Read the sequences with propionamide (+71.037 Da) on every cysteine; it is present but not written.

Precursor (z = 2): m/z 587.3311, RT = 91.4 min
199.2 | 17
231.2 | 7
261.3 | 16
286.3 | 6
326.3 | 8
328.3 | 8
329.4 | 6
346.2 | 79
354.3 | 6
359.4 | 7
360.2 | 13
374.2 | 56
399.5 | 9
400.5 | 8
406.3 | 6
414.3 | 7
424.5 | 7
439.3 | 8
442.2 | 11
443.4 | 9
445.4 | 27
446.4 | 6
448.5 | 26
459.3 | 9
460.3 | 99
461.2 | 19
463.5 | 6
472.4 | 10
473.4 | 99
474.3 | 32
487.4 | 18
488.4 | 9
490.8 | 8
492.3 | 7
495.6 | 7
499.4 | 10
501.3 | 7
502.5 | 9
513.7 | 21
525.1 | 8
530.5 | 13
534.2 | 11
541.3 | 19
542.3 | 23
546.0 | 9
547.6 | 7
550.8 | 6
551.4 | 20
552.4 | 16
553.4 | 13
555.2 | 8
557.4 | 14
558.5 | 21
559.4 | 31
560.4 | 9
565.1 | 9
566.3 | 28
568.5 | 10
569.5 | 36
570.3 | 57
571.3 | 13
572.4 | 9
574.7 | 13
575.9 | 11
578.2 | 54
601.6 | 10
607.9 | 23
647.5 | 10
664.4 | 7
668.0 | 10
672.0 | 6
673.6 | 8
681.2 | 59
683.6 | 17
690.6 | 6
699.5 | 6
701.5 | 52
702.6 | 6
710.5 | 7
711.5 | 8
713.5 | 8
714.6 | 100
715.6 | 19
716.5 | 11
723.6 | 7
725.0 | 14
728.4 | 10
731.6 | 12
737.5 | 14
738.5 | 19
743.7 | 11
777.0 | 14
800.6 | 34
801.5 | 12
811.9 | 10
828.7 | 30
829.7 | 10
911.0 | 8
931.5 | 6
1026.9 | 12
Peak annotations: y3 +PTE (346.2); y4 +N (460.3); y6 +IQ (701.5); y7 +V (800.6); b2 +FL (261.3); b3 +I (374.2); b4 +V (473.4); b6 +IQ (714.6); b7 +N (828.7); y2-H2O (231.2); y3-H2O (328.3); b5-H2O (568.5); a4 (445.4); precursor-H2O^2 (578.2); y4 isotope (461.2); b4 isotope (474.3); y6 isotope (702.6); b6 isotope (715.6); y7 isotope (801.5); b7 isotope (829.7)
Match: FLIVIQNPTE
Match confidence: 98%
Chemical formula: C55H88N12O16
Calculated mass: 1172.6441 Da
Error: +3.0 ppm
Cleavages seen: 5 of 9
Taxon: Homo sapiens
Neutral mass: 1172.648 Da
Cleavage: one end was not made by the enzyme

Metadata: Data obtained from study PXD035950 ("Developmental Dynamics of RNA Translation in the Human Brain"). The origin of the sample is Homo sapiens. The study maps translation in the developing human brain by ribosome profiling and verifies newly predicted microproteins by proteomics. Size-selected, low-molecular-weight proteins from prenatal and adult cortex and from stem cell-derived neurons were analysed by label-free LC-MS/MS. Experimental condition: material: neurons. Peptides were generated by digestion with trypsin. MS2 spectra: CID, acquired on LTQ Orbitrap Velos. Fragments were measured at unit resolution, so match them within 0.5 m/z.